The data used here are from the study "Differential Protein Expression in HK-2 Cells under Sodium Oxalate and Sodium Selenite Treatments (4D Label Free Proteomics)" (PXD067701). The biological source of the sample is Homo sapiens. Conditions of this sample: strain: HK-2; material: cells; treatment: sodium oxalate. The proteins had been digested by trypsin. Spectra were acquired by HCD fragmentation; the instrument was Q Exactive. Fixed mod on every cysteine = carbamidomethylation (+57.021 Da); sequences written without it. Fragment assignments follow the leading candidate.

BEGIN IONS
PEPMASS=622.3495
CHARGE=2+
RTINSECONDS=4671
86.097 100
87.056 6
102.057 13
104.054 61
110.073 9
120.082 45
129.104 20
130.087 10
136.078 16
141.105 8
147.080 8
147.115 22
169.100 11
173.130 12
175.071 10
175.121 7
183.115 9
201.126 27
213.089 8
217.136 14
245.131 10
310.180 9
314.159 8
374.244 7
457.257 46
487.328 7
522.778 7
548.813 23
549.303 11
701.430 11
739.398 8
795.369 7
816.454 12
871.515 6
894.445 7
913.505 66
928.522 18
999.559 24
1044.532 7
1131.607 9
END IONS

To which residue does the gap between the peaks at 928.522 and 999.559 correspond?
gap=71.037; residue=alanine (A); residue mass=71.037

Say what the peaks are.
  147.115 y1 +K
  310.180 y2 +Y
  928.522 y8
  999.559 y9 +A
  548.813 y10++ +P
  245.131 b2 +FP
  129.104 y1-H2O
  130.087 y1-NH3
  217.136 a2
  141.105 int PA-CO
  169.100 int PA
  86.097 L/I immonium
  120.082 F immonium
  136.078 Y immonium

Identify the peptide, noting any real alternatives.
1. FPAGSTLIFYK (prob. 99%)

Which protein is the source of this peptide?
Torsin-1A-interacting protein 1 (TOR1AIP1, Q5JTV8), residues 484 to 494 (shared; other genes: 1).

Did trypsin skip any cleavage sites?
No, none.

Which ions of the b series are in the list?
b2.